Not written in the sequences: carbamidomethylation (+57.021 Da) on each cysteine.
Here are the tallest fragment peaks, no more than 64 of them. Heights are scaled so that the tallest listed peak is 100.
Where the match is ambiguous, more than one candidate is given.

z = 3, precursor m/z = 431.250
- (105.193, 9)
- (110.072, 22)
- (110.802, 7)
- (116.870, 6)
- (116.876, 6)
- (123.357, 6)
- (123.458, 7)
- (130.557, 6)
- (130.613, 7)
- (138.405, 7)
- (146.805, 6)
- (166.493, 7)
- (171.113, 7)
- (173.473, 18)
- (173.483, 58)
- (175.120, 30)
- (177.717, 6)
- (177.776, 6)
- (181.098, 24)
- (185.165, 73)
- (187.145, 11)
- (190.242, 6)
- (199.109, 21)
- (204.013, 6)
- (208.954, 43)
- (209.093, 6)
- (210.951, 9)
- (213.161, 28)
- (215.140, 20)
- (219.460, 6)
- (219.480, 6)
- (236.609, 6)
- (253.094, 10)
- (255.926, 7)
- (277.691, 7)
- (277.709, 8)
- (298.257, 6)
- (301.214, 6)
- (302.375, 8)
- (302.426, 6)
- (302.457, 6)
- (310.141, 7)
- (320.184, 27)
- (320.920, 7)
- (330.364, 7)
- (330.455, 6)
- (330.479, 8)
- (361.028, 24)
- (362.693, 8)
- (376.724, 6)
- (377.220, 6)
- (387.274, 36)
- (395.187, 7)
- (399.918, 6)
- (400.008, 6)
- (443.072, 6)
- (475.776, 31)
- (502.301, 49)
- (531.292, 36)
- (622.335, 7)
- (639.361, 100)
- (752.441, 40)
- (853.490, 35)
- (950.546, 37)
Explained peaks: {"110.072": "immonium H", "171.113": "internal PT-CO", "175.120": "y1", "181.098": "internal PT-H2O", "185.165": "a2", "187.145": "internal TI-CO", "199.109": "internal PT", "213.161": "b2", "215.140": "internal TI", "253.094": "internal HD", "320.184": "y5 2+", "376.724": "y6 2+", "387.274": "y3", "475.776": "y8 2+", "502.301": "y4", "531.292": "y9-H2O 2+", "622.335": "y5-NH3", "639.361": "y5", "752.441": "y6", "853.490": "y7", "950.546": "y8"}
Sequence: VLEPTIHDLVR
Confidence in the match: firm
Modified residues: none
Elemental formula: C58H98N16O17
Calculated monoisotopic mass: 1290.7296 Da
Intensity explained: 62%
Protein's organism: Nitratidesulfovibrio vulgaris
Neutral mass: 1290.728 Da

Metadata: Source species: Nitratidesulfovibrio vulgaris str. Hildenborough. Conditions of this sample: strain: Hildenborough DSM 644; material: whole cell pellet; treatment: no sulfamethoxazole; dose: 0 µM; medium: hydrogen, acetate, sulfate; time: day 31, late stationary phase; extract: tryptic digest of crude extract. Protease used: trypsin. The mass spectrometer used was Orbitrap Fusion, with HCD as the fragmentation method.